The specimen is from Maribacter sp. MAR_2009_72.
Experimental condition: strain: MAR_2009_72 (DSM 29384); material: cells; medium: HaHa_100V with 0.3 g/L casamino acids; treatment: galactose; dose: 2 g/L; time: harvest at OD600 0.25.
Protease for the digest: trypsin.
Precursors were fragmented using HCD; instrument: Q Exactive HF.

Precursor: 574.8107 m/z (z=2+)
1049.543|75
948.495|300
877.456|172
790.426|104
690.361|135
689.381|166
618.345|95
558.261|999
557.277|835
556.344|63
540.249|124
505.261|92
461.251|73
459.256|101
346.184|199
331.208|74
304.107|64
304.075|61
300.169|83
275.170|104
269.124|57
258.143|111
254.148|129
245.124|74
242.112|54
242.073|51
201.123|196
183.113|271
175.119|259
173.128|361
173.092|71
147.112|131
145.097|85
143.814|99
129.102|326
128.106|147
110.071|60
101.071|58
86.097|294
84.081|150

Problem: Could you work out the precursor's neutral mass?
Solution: 1147.607 Da. Working: subtract the proton mass 1.00728 from the m/z, then multiply by 2.

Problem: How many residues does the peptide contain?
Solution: Its length is 11 residues.

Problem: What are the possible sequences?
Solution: VTASTALEQTK - 95%

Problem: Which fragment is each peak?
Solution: 84.081 is Imm-K-NH3, 86.097 is Imm-L/I, 101.071 is Imm-Q, 129.102 is y1-H2O, 147.112 is y1, 173.128 is a2, 183.113 is b2-H2O, 201.123 is b2, 254.148 is b3-H2O, 505.261 is y4, 618.345 is y5, 689.381 is y6, 790.426 is y7, 877.456 is y8, 948.495 is y9, 1049.543 is y10